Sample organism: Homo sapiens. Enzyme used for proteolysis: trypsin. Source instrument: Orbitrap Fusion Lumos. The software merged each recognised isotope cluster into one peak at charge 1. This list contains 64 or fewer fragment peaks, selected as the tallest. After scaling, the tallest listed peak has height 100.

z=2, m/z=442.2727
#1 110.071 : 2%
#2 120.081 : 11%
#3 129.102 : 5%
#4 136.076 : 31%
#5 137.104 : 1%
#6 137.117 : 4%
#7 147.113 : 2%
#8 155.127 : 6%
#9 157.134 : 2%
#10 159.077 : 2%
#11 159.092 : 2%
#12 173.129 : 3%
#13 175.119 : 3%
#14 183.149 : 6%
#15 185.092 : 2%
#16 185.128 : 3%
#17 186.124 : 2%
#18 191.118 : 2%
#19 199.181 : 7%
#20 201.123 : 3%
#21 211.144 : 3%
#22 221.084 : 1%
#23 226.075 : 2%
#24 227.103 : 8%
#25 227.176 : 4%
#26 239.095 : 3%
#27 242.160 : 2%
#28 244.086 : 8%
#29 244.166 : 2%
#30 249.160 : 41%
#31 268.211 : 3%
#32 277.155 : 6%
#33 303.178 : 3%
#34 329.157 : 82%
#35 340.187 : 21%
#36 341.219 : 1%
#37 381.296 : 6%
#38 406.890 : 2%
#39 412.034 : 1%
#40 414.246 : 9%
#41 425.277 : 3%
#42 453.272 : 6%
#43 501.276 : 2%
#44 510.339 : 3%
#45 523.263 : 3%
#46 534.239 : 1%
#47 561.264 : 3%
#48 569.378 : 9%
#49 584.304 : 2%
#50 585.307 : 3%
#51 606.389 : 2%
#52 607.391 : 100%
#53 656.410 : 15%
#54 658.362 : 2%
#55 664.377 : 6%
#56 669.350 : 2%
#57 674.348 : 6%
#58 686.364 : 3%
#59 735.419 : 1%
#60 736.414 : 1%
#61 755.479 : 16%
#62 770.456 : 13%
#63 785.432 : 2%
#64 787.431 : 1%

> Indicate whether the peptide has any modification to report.
Yes, it carries a heavy SILAC label on K7.

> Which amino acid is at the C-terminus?
Lysine, written K.

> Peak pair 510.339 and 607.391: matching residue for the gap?
It works out to 97.052, which fits proline (P) (residue mass 97.053).

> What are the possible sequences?
* IYPELLK[Label:13C(6)15N(2)] (0.99)

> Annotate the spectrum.
155.127: y1
268.211: y2
381.296: y3
510.339: y4
607.391: y5
770.456: y6
277.155: b2
137.117: y1-H2O
249.160: a2
199.181: int LL-CO
227.103: int PE
227.176: int LL
340.187: int PEL
453.272: int PELL
136.076: imm. Y

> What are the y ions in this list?
y1, y2, y3, y4, y5 and y6.